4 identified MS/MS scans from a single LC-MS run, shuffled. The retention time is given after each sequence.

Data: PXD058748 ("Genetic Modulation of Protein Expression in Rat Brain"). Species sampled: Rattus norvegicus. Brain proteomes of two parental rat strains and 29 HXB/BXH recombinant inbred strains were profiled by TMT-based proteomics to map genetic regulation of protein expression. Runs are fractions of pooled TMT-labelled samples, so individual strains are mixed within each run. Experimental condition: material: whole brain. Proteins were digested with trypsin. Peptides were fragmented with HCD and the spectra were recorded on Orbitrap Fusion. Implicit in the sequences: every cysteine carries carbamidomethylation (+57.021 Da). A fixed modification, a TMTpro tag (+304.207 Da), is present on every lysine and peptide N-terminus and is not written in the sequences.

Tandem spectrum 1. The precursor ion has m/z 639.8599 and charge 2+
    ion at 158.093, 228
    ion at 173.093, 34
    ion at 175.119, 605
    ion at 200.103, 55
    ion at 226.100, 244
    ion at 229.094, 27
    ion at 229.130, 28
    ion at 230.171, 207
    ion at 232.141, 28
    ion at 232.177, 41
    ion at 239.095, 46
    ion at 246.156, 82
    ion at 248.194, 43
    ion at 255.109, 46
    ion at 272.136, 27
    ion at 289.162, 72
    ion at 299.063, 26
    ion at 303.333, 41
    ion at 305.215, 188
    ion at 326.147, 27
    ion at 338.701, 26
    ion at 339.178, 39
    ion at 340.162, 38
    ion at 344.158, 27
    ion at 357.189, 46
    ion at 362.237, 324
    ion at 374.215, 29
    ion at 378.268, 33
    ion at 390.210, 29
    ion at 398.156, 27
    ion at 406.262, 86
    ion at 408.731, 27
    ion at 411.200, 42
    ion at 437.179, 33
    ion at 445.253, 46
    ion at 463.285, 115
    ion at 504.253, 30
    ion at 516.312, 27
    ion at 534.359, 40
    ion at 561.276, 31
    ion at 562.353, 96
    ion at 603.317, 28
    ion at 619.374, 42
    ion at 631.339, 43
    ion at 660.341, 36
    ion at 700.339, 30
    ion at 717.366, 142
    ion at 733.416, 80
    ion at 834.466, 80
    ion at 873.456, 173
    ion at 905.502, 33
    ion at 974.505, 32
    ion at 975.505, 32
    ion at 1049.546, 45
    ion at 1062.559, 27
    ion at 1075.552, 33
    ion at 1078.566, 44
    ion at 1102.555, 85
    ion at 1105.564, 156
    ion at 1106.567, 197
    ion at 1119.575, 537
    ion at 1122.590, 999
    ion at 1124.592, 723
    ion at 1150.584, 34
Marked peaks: y1 +R (175.119), y2 +A (246.156), y3 +Q (374.215), y4 +A (445.253), y6 +GT (603.317), y7 +G (660.341), y8 +G (717.366), y10 +GV (873.456), b1 +T (406.262), b2 +G (463.285), b3 +V (562.353), b4 +G (619.374), b6 +GG (733.416), b7 +T (834.466), b8 +A (905.502), y1-NH3 (158.093), y2-NH3 (229.130), y3-NH3 (357.189), y8-NH3 (700.339), a1 (378.268), a3 (534.359), precursor-NH3^2 (631.339), cleaved tag (305.215)
Best candidate: TGVGGGTAQAR
Confidence: very strong, 99%
Elution time: 26.8 minutes

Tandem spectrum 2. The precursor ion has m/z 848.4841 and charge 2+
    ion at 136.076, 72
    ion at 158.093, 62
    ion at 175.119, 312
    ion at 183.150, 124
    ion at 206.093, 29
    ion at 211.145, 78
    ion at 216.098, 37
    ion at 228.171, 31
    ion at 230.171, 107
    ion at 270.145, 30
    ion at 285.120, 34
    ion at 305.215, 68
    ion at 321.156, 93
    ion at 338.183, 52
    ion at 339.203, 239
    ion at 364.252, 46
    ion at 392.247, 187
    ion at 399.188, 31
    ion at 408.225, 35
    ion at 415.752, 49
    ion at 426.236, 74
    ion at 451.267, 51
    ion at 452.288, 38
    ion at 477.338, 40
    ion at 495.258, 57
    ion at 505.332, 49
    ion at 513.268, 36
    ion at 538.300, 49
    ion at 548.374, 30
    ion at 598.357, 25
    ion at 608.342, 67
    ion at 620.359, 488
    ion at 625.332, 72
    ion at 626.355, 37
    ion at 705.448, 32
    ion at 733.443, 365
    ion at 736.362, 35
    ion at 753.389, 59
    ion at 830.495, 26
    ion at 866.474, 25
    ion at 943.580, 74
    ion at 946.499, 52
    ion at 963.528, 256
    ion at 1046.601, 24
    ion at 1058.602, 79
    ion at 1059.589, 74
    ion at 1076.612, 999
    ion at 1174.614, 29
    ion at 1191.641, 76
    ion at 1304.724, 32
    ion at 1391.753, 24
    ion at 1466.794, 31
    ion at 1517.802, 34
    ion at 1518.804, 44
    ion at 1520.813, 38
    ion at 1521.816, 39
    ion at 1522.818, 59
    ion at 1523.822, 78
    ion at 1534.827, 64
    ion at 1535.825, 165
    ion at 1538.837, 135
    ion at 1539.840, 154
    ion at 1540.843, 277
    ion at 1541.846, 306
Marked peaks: y1 +R (175.119), y2 +Y (338.183), y3 +L (451.267), y4 +S (538.300), y5 +S (625.332), y6 +Q (753.389), y7 +I (866.474), y8 +P (963.528), y9 +L (1076.612), y10 +D (1191.641), y11 +I (1304.724), b1 +S (392.247), b2 +I (505.332), b3 +D (620.359), b4 +L (733.443), b5 +P (830.495), b6 +I (943.580), y1-NH3 (158.093), y2-NH3 (321.156), y6-NH3 (736.362), y8-NH3 (946.499), y9-H2O (1058.602), y9-NH3 (1059.589), y10-NH3 (1174.614), a1 (364.252), a2 (477.338), a4 (705.448), int(LP-CO) (183.150), int(LP) (211.145), int(QS) (216.098), int(PIQ) (339.203), int(PIQS) (426.236), int(LPIQ) (452.288), int(PIQSS) (513.268), int(PIQSSL) (626.355), Y immonium (136.076), cleaved tag (305.215)
Best candidate: SIDLPIQSSLYR
Confidence: very strong, 99%
Elution time: 103.8 minutes

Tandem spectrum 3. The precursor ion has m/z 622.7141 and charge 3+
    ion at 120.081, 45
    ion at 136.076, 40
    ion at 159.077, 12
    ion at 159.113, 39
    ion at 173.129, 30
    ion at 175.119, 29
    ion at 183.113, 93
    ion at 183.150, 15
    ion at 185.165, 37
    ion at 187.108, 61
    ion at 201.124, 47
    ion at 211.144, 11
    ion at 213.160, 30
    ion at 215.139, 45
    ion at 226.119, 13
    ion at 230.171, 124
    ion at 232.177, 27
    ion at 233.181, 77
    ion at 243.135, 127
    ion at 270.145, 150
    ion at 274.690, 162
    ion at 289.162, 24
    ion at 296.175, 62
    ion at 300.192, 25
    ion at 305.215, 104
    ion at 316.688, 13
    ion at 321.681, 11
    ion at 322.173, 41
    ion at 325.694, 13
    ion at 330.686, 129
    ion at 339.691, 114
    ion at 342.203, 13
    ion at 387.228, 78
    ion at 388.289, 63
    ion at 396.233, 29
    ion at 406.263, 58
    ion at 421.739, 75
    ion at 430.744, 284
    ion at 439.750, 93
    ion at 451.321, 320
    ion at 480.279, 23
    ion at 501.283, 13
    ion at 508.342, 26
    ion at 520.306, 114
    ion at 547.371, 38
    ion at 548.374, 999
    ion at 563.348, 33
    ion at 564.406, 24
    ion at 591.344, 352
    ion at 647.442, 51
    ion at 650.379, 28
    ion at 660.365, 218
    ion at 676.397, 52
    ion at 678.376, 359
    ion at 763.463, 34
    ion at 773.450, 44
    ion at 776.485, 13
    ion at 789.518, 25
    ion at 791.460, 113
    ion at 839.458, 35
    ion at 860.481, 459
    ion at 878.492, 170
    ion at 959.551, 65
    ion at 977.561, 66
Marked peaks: y1 +K (451.321), y2 +P (548.374), y2^2 (274.690), y3 +V (647.442), y4 +E (776.485), b1 +T (406.263), b2 +N (520.306), b3 +A (591.344), b4 +S (678.376), b5 +I (791.460), b6 +S (878.492), b7 +V (977.561), b4-H2O (660.365), b5-H2O (773.450), b6-H2O (860.481), b7-H2O (959.551), a3 (563.348), a4 (650.379), a5 (763.463), int(AS) (159.077), int(SV-CO) (159.113), int(SI-CO) (173.129), int(SI-H2O) (183.113), int(VL-CO) (185.165), int(SV) (187.108), int(SI) (201.124), int(VL) (213.160), int(LE-CO) (215.139), int(LE) (243.135), int(ISV) (300.192), int(VLE) (342.203), cleaved tag (305.215)
Best candidate: TNASISVLEVPK
Confidence: very strong, 99%
Elution time: 102.2 minutes

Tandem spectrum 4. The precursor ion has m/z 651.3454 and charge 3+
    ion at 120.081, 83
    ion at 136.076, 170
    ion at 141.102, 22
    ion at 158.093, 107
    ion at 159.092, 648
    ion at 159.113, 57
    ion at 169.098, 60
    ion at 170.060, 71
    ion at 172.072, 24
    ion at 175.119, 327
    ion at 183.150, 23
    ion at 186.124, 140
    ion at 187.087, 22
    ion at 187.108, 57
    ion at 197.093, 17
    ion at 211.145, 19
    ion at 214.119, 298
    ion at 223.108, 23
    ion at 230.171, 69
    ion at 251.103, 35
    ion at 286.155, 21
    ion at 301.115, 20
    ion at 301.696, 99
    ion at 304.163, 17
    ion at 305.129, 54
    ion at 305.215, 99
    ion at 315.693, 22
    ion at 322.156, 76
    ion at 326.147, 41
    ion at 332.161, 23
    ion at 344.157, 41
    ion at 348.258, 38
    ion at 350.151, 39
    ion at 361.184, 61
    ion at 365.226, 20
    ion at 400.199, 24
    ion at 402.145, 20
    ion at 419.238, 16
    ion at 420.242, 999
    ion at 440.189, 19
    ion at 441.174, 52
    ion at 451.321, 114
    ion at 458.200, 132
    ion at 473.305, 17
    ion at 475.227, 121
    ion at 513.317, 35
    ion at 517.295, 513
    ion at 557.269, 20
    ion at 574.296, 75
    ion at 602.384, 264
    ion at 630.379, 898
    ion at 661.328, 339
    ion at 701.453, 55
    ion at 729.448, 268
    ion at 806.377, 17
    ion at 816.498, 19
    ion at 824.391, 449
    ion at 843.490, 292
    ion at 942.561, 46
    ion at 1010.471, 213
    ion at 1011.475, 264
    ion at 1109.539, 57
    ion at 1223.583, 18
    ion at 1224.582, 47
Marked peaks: y1 +R (175.119), y2 +E (304.163), y3 +G (361.184), y4 +N (475.227), y5 +V (574.296), y6 +S (661.328), y7 +Y (824.391), y8 +W (1010.471), y9 +V (1109.539), y10 +N (1223.583), b1 +D (420.242), b2 +P (517.295), b3 +I (630.379), b4 +V (729.448), b5 +N (843.490), b6 +V (942.561), y1-NH3 (158.093), y2-H2O (286.155), y3-NH3 (344.157), y4-NH3 (458.200), y5-NH3 (557.269), y7-H2O (806.377), a3 (602.384), a4 (701.453), int(SV-CO) (159.113), int(SV-H2O) (169.098), int(NG) (172.072), int(PI-CO) (183.150), int(VN-CO) (186.124), int(SV) (187.108), int(PI) (211.145), int(VN) (214.119), int(YS-CO) (223.108), int(YS) (251.103), int(NGE) (301.115), int(WY-CO) (322.156), int(WY) (350.151), int(NVW) (400.199), Y immonium (136.076), W immonium (159.092), cleaved tag (305.215), y8 13C (1011.475)
Best candidate: DPIVNVWYSVNGER
Confidence: very strong, 99%
Elution time: 106.1 minutes